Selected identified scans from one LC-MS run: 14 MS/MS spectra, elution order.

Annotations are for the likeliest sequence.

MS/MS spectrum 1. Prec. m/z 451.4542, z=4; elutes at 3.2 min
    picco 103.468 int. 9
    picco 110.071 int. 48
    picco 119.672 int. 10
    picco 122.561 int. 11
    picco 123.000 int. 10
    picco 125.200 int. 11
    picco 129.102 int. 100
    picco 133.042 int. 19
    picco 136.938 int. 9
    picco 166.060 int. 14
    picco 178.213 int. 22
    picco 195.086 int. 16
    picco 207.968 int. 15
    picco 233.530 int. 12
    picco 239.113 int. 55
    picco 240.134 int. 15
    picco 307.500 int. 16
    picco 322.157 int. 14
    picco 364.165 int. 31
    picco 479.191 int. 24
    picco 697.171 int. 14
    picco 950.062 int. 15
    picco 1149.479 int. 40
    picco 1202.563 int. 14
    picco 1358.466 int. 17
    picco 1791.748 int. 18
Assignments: imm H at 110.071, y1-H2O at 129.102, imm C(cam) at 133.042, b2 at 239.113, b3-H2O at 322.157, y3 at 364.165, y4 at 479.191, y9 at 1149.479
Candidate: THTGEKPYHC[Carbamidomethyl]LDC[Carbamidomethyl]GK [0.90]
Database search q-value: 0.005
Order not fixed by the main ion series: T1-H2, T3-K6, P7-L11, C13-K15

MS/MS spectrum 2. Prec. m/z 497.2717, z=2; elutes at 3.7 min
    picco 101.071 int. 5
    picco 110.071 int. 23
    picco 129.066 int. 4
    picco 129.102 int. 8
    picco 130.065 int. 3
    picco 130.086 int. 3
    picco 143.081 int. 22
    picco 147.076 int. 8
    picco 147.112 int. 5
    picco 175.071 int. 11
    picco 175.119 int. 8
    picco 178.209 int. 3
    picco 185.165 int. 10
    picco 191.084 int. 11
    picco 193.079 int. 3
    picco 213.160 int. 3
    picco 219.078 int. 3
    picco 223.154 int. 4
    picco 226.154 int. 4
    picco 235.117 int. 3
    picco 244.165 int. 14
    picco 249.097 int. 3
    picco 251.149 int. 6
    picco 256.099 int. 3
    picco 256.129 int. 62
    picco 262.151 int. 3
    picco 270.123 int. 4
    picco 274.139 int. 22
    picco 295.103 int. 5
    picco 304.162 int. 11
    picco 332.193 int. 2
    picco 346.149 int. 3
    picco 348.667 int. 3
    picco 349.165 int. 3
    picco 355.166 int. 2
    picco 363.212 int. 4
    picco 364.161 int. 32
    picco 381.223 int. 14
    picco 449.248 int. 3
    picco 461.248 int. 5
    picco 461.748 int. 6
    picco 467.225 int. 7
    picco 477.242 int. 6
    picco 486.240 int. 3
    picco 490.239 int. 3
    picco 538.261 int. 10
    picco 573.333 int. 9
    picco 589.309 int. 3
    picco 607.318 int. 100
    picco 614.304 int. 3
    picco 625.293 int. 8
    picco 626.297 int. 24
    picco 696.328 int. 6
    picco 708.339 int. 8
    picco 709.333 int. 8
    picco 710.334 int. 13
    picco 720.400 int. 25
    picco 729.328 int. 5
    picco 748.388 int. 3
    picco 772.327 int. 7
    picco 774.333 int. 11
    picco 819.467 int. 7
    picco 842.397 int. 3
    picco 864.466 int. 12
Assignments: imm H at 110.071, y1-H2O at 129.102, y1-NH3 at 130.086, a2 at 147.076, y1 at 147.112, b2 at 175.071, int VI-CO at 185.165, int VI at 213.160, y2-H2O at 226.154, int HP at 235.117, y2 at 244.165, b3-H2O at 256.129, b3 at 274.139, y5²⁺ at 304.162, int PEH-H2O at 346.149, y3-H2O at 363.212, int PEH at 364.161, y3 at 381.223, int IPEH at 477.242, y5-H2O at 589.309, y5 at 607.318, y6 at 720.400, y7 at 819.467
Candidate: SSVIPEHPK [0.99]
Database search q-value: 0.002
Order not fixed by the main ion series: P5-E6

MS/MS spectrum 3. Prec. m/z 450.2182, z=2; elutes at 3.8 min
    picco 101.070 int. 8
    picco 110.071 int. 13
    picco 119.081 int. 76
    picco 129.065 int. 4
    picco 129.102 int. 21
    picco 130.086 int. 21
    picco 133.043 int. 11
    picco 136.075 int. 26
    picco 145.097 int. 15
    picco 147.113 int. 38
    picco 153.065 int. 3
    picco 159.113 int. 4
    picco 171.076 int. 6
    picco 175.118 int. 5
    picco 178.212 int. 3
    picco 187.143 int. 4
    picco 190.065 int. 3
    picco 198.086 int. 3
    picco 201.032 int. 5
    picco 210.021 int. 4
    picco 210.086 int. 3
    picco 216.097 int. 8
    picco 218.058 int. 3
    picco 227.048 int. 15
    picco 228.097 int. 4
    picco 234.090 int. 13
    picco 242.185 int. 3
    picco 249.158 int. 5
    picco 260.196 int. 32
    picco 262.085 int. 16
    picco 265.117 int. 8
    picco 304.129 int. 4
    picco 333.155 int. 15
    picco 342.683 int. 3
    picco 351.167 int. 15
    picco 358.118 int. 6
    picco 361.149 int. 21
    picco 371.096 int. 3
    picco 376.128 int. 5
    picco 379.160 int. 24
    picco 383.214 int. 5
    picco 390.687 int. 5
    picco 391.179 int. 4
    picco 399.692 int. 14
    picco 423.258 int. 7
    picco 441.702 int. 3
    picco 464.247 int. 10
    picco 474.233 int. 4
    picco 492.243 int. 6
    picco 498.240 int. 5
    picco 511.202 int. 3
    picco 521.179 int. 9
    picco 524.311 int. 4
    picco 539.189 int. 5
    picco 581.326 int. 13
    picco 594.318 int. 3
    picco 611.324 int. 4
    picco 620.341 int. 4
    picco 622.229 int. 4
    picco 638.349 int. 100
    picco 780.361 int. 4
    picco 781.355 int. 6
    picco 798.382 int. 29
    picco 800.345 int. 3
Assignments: y1-H2O at 129.102, y1-NH3 at 130.086, imm C(cam) at 133.043, imm Y at 136.075, y1 at 147.113, int C[Carbamidomethyl]G-CO at 190.065, int GGT-H2O at 198.086, int GGT at 216.097, int C[Carbamidomethyl]G at 218.058, a2 at 234.090, y2-H2O at 242.185, y2 at 260.196, b2 at 262.085, int TY at 265.117, b4-H2O at 358.118, b4 at 376.128, int GGTY at 379.160, y7-H2O²⁺ at 390.687, y7-NH3²⁺ at 391.179, y7²⁺ at 399.692, y3 at 423.258, precursor-NH3²⁺ at 441.702, y4 at 524.311, y5 at 581.326, y6-H2O at 620.341, b6-H2O at 622.229, y6 at 638.349, y7-H2O at 780.361, y7-NH3 at 781.355, y7 at 798.382
Candidate: TC[Carbamidomethyl]GGTYIK [0.99]
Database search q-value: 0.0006
Order not fixed by the main ion series: none

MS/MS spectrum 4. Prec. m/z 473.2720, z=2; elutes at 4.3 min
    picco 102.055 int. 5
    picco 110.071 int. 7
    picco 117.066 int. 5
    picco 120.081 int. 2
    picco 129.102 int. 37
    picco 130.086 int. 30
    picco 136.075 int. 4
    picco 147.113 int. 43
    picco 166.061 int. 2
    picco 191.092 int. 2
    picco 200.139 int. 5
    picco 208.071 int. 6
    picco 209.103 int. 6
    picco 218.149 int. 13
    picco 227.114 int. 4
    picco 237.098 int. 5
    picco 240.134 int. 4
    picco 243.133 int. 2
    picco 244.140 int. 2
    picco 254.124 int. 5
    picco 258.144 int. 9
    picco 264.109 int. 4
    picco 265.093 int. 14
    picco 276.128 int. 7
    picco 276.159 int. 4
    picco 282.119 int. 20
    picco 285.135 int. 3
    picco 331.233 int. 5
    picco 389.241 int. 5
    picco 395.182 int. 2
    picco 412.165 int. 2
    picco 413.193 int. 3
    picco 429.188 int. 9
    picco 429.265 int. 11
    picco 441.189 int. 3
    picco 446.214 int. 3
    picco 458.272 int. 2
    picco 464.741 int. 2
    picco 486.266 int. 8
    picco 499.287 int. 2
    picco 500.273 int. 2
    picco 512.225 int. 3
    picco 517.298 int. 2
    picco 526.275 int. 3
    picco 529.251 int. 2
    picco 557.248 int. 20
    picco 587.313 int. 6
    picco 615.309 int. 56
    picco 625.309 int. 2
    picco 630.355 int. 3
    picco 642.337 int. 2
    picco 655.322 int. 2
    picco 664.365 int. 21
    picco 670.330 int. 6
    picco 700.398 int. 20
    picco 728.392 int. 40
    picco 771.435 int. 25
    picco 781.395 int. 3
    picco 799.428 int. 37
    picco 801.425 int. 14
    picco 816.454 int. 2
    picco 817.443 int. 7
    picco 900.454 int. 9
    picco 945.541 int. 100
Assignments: imm E at 102.055, y1-H2O at 129.102, y1-NH3 at 130.086, y1 at 147.113, y2-H2O at 200.139, y2 at 218.149, b2-NH3 at 227.114, b2 at 244.140, y3 at 331.233, a4 at 458.272, b4 at 486.266, a5 at 587.313, b5 at 615.309, a6 at 700.398, b6 at 728.392, a7 at 771.435, b7 at 799.428, precursor at 945.541
Candidate: SRLEELAK [0.99]
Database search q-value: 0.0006
Order not fixed by the main ion series: S1-R2, L3-E4

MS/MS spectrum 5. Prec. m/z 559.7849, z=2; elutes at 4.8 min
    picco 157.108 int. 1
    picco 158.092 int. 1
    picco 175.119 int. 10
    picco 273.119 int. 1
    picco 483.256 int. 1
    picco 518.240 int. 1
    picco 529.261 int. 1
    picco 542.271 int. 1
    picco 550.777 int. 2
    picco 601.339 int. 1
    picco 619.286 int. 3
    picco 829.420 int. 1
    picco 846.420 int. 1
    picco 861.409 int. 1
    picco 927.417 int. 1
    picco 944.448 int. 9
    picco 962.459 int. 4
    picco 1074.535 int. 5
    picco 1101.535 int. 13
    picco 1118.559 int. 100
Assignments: y1-H2O at 157.108, y1-NH3 at 158.092, y1 at 175.119, y2-NH3 at 273.119, y4-NH3 at 483.256, b4 at 518.240, precursor-H2O²⁺ at 550.777, b5 at 619.286, b7 at 829.420, y7 at 861.409, b8-NH3 at 927.417, b8 at 944.448, y8 at 962.459, precursor at 1118.559
Candidate: RTMETPLDR [0.99]
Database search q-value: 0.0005
Order not fixed by the main ion series: M3-E4, P6-L7

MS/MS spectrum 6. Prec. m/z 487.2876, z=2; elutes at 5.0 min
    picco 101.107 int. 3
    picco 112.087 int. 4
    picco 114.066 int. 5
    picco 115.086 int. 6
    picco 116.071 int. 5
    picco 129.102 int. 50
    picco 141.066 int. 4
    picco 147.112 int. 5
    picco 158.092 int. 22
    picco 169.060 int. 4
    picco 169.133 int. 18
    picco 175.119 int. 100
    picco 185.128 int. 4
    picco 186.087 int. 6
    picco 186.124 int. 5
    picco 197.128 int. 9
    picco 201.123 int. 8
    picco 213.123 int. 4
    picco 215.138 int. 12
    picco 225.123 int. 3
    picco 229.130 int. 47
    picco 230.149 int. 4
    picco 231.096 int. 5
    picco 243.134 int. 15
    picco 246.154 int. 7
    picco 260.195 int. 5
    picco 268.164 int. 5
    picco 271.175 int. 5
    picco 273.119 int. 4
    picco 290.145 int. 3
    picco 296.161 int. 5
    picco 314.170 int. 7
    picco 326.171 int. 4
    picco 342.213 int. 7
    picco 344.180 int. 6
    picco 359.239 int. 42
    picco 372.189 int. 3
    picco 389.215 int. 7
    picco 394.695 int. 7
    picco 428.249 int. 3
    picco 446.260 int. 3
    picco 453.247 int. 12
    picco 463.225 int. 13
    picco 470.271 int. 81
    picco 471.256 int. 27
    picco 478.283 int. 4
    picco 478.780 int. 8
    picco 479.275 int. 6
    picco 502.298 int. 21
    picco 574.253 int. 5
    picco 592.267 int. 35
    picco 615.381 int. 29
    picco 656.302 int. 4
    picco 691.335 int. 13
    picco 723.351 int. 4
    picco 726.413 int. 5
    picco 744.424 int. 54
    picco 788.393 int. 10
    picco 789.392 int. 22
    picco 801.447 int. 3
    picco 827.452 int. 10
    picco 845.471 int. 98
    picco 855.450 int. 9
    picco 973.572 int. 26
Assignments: a1 at 101.107, imm R-NH3 at 112.087, y1-NH3 at 158.092, y1 at 175.119, b2-NH3 at 213.123, b2 at 230.149, y2-NH3 at 273.119, y2 at 290.145, int TEL-H2O at 326.171, int TEL at 344.180, y3-NH3 at 372.189, y3 at 389.215, precursor-H2O²⁺ at 478.283, y4 at 502.298, y5 at 615.381, y6-H2O at 726.413, y6 at 744.424, y7 at 845.471, precursor at 973.572
Candidate: KTELLVDR [0.99]
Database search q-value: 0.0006
Order not fixed by the main ion series: none

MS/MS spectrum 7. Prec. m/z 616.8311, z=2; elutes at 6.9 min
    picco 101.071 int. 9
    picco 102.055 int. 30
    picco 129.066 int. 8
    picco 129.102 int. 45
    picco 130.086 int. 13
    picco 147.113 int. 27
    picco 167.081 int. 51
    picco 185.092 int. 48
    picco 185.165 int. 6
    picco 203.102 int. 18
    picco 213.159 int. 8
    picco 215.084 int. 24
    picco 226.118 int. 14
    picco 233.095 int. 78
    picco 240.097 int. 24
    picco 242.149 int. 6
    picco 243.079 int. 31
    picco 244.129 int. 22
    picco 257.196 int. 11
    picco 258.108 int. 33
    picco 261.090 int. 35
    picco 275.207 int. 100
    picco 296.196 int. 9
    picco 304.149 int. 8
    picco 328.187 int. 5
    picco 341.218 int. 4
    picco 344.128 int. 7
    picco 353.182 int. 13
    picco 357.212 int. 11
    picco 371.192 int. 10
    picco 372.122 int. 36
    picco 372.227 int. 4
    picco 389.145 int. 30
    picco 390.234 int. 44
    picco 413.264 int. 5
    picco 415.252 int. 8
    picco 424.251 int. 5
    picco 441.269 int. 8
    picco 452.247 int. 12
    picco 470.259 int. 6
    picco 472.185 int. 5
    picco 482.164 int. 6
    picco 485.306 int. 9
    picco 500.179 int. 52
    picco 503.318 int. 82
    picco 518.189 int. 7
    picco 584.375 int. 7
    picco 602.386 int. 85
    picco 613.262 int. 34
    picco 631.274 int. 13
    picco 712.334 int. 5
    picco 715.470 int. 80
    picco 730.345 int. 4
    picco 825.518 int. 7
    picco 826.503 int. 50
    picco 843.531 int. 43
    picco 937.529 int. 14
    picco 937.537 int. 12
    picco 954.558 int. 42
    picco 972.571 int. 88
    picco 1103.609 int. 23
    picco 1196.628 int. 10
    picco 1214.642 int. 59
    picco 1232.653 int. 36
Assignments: imm Q at 101.071, a1 at 102.055, y1-H2O at 129.102, y1-NH3 at 130.086, y1 at 147.113, int LV-CO at 185.165, int LV at 213.159, a2 at 233.095, int EQ-H2O at 240.097, int QL at 242.149, b2-H2O at 243.079, int DK at 244.129, y2-H2O at 257.196, int EQ at 258.108, b2 at 261.090, y2 at 275.207, int VLD at 328.187, int QLV at 341.218, int EQL-H2O at 353.182, int LDK at 357.212, int EQL at 371.192, b3-H2O at 372.122, y3-H2O at 372.227, int MEQ at 389.145, y3 at 390.234, y7-H2O²⁺ at 413.264, int LVLD at 441.269, int EQLV at 470.259, y4-H2O at 485.306, b4-H2O at 500.179, y4 at 503.318, b4 at 518.189, y5-H2O at 584.375, y5 at 602.386, b5-H2O at 613.262, b5 at 631.274, b6-H2O at 712.334, y6 at 715.470, b6 at 730.345, y7-H2O at 825.518, y7-NH3 at 826.503, y7 at 843.531, y8-H2O at 954.558, y8 at 972.571, y9 at 1103.609, precursor at 1232.653
Candidate: EMEQLVLDKK [0.99]
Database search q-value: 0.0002
Order not fixed by the main ion series: none

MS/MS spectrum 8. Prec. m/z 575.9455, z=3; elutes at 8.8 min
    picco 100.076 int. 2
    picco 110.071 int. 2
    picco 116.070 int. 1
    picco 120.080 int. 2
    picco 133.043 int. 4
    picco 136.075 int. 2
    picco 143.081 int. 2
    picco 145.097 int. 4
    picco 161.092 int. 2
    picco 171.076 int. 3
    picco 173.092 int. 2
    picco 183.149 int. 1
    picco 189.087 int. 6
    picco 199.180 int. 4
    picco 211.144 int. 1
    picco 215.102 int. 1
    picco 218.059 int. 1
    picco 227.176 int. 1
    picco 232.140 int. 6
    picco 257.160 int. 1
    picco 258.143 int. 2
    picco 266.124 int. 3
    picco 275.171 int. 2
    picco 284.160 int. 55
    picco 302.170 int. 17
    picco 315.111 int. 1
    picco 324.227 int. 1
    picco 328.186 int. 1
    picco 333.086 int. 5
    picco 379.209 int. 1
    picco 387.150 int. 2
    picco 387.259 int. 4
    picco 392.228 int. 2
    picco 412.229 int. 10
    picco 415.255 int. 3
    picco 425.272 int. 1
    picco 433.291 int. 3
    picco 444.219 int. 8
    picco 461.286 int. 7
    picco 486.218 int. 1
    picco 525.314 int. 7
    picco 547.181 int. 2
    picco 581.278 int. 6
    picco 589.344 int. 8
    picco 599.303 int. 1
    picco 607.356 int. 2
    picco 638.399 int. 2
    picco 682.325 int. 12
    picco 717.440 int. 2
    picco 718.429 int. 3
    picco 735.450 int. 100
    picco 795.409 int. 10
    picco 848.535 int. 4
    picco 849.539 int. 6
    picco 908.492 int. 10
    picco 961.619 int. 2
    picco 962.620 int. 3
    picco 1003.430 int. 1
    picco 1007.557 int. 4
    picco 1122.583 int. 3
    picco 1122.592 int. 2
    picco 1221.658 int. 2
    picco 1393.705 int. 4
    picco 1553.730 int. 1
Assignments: imm H at 110.071, imm C(cam) at 133.043, a2 at 145.097, b2 at 173.092, y2 at 232.140, b3-H2O at 315.111, y4 at 444.219, y5 at 581.278, y6 at 682.325, y7 at 795.409, y8 at 908.492, y9 at 1007.557, y10 at 1122.592, y11 at 1221.658, y13 at 1393.705, y14 at 1553.730
Candidate: ATC[Carbamidomethyl]GDVDVLITHPDGR [0.99]
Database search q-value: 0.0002
Order not fixed by the main ion series: A1-T2, G4-D5, P13-D14, G15-R16

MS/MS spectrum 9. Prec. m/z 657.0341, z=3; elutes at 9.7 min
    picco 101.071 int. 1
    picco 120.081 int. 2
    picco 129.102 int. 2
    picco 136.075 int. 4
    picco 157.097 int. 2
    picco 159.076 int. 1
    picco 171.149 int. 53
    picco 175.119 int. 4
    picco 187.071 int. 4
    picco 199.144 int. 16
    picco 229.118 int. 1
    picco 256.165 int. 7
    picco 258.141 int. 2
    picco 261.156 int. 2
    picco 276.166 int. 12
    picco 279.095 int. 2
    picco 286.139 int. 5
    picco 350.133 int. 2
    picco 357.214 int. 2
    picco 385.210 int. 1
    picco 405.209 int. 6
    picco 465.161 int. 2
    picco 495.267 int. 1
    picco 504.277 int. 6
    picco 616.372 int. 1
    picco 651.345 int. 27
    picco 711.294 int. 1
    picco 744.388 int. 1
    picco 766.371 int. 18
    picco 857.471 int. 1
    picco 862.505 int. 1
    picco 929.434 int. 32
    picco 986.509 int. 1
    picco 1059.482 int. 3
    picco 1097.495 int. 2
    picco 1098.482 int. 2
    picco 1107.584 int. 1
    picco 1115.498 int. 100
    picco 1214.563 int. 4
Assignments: imm Q at 101.071, imm F at 120.081, y1-H2O at 129.102, y2 at 261.156, y3-NH3 at 357.214, b4 at 495.267, y5 at 616.372, b6 at 651.345, y7 at 862.505, b10 at 1107.584
Candidate: KTQHGVLSQQFVELINK [0.90]
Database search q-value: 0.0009
Order not fixed by the main ion series: K1-H4, G5-V6, L7-Q10, F11-V12, E13-I15, N16-K17

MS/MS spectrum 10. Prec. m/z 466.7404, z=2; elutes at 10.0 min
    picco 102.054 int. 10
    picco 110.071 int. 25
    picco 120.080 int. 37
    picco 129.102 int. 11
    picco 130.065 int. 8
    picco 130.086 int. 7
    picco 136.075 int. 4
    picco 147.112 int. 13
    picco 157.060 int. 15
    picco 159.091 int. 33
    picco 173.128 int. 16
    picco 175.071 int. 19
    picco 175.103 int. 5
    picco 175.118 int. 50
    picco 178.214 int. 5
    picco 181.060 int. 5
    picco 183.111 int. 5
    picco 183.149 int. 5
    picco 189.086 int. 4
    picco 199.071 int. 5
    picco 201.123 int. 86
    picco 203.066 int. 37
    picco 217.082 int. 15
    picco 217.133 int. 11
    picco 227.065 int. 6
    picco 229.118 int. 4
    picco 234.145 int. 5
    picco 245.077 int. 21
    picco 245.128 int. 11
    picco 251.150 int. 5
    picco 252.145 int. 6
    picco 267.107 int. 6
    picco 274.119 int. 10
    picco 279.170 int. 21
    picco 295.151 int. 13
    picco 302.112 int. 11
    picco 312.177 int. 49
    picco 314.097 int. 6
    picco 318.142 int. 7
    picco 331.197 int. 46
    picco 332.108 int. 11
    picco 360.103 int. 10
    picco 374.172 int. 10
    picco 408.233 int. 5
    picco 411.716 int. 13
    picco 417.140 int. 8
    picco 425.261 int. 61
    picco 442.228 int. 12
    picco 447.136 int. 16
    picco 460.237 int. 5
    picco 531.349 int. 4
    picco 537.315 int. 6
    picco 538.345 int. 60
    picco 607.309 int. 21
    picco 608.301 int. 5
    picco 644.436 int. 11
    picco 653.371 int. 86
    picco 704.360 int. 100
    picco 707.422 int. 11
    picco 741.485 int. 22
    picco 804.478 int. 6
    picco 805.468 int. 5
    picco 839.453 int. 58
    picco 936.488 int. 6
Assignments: imm E at 102.054, imm F at 120.080, y1-H2O at 129.102, y1-NH3 at 130.086, y1 at 147.112, a2 at 201.123, b2 at 229.118, y2 at 234.145, y5-H2O²⁺ at 295.151, y3 at 331.197, int PFE at 374.172, y4-H2O at 442.228, y4 at 460.237, y5 at 607.309, y6 at 704.360
Candidate: DLPFEPSK [0.99]
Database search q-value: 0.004
Order not fixed by the main ion series: D1-L2

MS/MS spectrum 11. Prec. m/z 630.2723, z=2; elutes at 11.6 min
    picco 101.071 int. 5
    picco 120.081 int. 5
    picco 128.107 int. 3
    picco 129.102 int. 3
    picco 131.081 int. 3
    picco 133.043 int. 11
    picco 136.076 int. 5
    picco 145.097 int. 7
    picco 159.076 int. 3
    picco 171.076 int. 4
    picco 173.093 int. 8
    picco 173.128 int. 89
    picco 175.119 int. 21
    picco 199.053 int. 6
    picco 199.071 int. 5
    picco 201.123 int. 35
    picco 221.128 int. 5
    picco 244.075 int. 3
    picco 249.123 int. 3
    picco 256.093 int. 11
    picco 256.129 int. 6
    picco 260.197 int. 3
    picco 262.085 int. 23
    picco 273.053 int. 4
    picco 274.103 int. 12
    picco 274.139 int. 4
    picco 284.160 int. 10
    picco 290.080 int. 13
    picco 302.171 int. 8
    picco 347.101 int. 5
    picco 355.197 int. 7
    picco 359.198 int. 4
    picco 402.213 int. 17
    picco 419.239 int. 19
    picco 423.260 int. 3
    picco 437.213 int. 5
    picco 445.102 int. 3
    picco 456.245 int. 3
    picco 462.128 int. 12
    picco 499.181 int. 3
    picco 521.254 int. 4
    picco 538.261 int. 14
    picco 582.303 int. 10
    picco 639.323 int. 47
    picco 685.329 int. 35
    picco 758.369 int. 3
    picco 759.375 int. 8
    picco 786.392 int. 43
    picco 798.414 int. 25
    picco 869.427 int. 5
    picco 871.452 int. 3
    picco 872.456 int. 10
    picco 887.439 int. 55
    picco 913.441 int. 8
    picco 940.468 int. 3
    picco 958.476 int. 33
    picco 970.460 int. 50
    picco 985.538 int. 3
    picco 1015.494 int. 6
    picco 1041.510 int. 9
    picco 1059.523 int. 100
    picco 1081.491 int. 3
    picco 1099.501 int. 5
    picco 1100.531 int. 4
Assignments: imm F at 120.081, a1 at 133.043, y1 at 175.119, a2 at 262.085, b2 at 290.080, b3 at 347.101, y3 at 437.213, b4 at 462.128, y4 at 538.261, y5 at 685.329, y6 at 798.414, y7 at 913.441, y8 at 970.460, y9-H2O at 1081.491, y9 at 1099.501
Candidate: C[Carbamidomethyl]EGDIFTFDR [0.99]
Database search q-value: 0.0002
Order not fixed by the main ion series: F8-D9

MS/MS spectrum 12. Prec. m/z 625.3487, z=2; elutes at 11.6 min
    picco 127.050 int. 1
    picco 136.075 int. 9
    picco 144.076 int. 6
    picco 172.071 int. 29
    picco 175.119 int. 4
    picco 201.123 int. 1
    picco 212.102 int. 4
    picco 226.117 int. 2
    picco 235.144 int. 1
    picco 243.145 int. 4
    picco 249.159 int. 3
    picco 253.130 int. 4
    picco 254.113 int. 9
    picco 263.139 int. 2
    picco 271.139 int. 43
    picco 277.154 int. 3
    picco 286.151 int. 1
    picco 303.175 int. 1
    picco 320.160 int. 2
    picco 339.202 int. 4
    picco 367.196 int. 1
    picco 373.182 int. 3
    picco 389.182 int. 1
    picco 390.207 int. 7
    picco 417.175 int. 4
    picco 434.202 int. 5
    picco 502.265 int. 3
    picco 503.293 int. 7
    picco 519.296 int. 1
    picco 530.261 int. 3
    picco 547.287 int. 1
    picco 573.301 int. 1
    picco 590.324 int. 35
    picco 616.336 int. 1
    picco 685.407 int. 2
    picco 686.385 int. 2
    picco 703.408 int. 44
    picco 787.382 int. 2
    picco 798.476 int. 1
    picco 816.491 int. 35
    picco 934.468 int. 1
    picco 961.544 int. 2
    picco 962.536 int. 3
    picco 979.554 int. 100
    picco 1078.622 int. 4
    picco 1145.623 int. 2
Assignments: imm Y at 136.075, a2 at 144.076, b2 at 172.071, y1 at 175.119, int LS at 201.123, int VY-CO at 235.144, a3 at 243.145, int YL-CO at 249.159, b3-H2O at 253.130, b3-NH3 at 254.113, int VY at 263.139, b3 at 271.139, int YL at 277.154, y2-NH3 at 286.151, y2 at 303.175, int GVY at 320.160, y3-NH3 at 373.182, y3 at 390.207, b4-NH3 at 417.175, b4 at 434.202, y4 at 503.293, b5-NH3 at 530.261, b5 at 547.287, y5-NH3 at 573.301, y5 at 590.324, precursor-H2O²⁺ at 616.336, y6-NH3 at 686.385, y6 at 703.408, y7-H2O at 798.476, y7 at 816.491, y8-H2O at 961.544, y8-NH3 at 962.536, y8 at 979.554, y9 at 1078.622
Candidate: NGVYLLSLSQR [0.99]
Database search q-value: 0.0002
Order not fixed by the main ion series: N1-G2

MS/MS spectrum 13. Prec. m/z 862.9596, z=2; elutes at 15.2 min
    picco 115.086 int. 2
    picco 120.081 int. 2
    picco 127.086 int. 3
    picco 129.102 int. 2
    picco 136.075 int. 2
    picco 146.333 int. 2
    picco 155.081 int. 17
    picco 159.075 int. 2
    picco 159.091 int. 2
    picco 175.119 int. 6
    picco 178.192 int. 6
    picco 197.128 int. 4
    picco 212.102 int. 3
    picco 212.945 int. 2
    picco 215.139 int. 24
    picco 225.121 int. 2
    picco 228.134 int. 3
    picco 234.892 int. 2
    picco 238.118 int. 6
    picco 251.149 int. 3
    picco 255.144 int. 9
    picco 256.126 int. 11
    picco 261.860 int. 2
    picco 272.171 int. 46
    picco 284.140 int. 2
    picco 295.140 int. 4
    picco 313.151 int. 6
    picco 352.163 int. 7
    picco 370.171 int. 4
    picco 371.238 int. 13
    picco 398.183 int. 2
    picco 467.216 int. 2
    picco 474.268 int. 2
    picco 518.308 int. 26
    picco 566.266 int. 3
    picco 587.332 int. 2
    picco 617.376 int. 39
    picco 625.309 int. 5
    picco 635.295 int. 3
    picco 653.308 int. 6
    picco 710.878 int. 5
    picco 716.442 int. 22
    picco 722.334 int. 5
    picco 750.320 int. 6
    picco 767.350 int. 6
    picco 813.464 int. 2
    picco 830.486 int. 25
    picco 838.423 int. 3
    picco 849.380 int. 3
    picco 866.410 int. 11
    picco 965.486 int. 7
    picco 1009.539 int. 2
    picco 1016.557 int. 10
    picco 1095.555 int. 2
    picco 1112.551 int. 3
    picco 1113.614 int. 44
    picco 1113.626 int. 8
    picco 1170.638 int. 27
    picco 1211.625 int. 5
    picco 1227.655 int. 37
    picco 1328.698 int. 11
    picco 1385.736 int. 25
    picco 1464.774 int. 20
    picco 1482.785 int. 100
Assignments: imm F at 120.081, int PG-CO at 127.086, int PG at 155.081, int GT at 159.075, imm W at 159.091, y1 at 175.119, int VP at 197.128, int GGP at 212.102, a2 at 215.139, b2-H2O at 225.121, int PGT-H2O at 238.118, y2-NH3 at 255.144, int PGT at 256.126, y2 at 272.171, int PW at 284.140, int PGTG at 313.151, int PGTGG at 370.171, y3 at 371.238, int PWN at 398.183, y4 at 518.308, y5 at 617.376, y6 at 716.442, y7-NH3 at 813.464, y7 at 830.486, y8 at 1016.557, y9 at 1113.626, y10 at 1170.638, y11 at 1227.655, y12 at 1328.698, y13 at 1385.736, y14-H2O at 1464.774, y14 at 1482.785
Candidate: EIPGTGGPWNVVFVPR [0.99]
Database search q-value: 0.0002
Order not fixed by the main ion series: E1-I2

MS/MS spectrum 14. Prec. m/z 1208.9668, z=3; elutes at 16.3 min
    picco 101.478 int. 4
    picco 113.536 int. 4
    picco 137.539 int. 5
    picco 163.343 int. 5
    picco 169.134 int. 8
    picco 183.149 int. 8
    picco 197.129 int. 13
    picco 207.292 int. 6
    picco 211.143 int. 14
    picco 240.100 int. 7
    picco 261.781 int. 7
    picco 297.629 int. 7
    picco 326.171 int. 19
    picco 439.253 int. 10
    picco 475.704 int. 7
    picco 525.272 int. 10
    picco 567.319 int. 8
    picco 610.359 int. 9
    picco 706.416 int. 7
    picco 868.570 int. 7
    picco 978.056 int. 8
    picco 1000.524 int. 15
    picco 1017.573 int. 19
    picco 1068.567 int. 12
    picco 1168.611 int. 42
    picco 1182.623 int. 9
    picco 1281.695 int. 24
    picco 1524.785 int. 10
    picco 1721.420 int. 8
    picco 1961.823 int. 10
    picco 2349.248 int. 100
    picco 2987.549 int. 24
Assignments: int PV-CO at 169.134, a2 at 183.149, int PV at 197.129, b2 at 211.143, int PVE at 326.171, b4 at 439.253, int LFYT at 525.272, b5 at 567.319, y8 at 1000.524, y10 at 1168.611, y11 at 1281.695, y13 at 1524.785, y21 at 2349.248, y27 at 2987.549
Candidate: LPVEQAPSEPLDPGGHLHLLQDLPAPGFLFYTR [0.90]
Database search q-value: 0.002
Order not fixed by the main ion series: L1-P2, V3-E4, P7-D12, P13-L20, Q21-D22, P24-A25, P26-R33

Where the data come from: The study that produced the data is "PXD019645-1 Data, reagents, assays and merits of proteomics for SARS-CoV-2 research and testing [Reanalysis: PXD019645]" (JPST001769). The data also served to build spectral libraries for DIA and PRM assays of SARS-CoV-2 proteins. The protein sample was treated with trypsin for digestion. These spectra were measured on Orbitrap Fusion Lumos.